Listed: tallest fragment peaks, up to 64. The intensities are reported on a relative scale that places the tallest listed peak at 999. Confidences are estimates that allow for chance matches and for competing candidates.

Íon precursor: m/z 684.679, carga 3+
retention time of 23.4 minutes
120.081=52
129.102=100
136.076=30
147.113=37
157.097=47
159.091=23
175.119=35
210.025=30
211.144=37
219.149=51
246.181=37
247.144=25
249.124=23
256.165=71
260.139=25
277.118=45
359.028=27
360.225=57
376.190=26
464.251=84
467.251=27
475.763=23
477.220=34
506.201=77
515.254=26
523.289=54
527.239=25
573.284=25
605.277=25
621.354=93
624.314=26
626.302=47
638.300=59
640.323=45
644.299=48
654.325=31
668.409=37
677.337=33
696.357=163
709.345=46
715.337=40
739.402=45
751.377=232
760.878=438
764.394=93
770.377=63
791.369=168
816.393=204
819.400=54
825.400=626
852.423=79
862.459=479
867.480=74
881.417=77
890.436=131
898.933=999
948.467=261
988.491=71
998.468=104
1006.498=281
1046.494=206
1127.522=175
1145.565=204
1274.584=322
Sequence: GVVFEETQRPGTPMYNVK
Confidence: 0.99
Modifications: none; Chemical formula: C91H142N24O28S; Theoretical neutral mass: 2051.0146 Da; Share of listed intensity explained: 62%; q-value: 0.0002; Measured neutral mass: 2051.015 Da; Order not fixed by the main ion series: G1-V2, T7-Q8, P10-G11
Peak identities: 120.081 is immonium F; 129.102 is a2; 136.076 is immonium Y; 147.113 is y1; 157.097 is b2; 219.149 is internal-VF-CO; 246.181 is y2; 247.144 is internal-VF; 249.124 is internal-FE-CO; 256.165 is b3; 277.118 is internal-FE; 360.225 is y3; 376.190 is y6^2; 515.254 is b9-NH3^2; 523.289 is y4; 573.284 is y10-NH3^2; 605.277 is internal-PMYNV; 654.325 is y5; 696.357 is y12^2; 751.377 is y6; 760.878 is y13^2; 816.393 is y14-H2O^2; 825.400 is y14^2; 852.423 is y7; 890.436 is b8; 898.933 is y15^2; 948.467 is y16^2; 988.491 is y9-H2O; 1006.498 is y9; 1145.565 is y10-NH3

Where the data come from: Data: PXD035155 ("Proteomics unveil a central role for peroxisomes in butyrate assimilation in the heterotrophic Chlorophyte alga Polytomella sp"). Sample organism: Polytomella sp. SAG 198.80. Recorded for this sample: strain: SAG 198.80; material: cells; medium: HBP medium with butyrate (1 gC/L); time: exponential growth phase. Protease used: trypsin. Instrument | Q Exactive HF.